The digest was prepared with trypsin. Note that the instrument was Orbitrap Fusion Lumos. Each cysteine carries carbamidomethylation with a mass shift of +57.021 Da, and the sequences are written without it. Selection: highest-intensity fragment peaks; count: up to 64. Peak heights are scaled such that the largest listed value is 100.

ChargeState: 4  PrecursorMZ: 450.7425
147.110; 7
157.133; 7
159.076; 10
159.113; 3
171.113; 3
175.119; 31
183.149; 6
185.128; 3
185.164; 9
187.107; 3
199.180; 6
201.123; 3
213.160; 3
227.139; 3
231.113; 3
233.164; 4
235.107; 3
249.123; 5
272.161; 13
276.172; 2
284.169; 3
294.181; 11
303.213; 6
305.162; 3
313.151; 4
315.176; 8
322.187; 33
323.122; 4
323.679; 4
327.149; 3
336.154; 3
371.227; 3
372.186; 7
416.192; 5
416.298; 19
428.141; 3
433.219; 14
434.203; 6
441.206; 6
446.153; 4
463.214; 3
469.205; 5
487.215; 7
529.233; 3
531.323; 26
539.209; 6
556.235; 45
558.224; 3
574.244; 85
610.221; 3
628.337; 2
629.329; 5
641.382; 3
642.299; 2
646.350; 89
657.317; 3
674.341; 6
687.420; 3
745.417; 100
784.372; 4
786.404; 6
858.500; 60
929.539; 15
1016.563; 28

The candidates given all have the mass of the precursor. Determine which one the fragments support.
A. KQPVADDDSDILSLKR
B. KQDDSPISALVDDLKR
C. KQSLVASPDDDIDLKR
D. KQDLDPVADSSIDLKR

B, i.e. KQDDSPISALVDDLKR.

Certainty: 99%
Peak identities: 175.119 y1; 303.213 y2; 416.298 y3; 531.323 y4; 646.350 y5; 323.679 y5^2; 745.417 y6; 858.500 y7; 929.539 y8; 1016.563 y9; 372.186 b3; 487.215 b4; 574.244 b5; 336.154 b6^2; 784.372 b7; 628.337 y5-H2O; 629.329 y5-NH3; 469.205 b4-H2O; 235.107 b4-H2O^2; 556.235 b5-H2O; 327.149 b6-H2O^2; 463.214 b9-NH3^2; 157.133 internal AL-CO; 159.076 internal SA; 185.128 internal AL; 185.164 internal LV-CO; 201.123 internal IS; 213.160 internal LV; 272.161 internal ISA; 371.227 internal SALV; 446.153 internal QDDS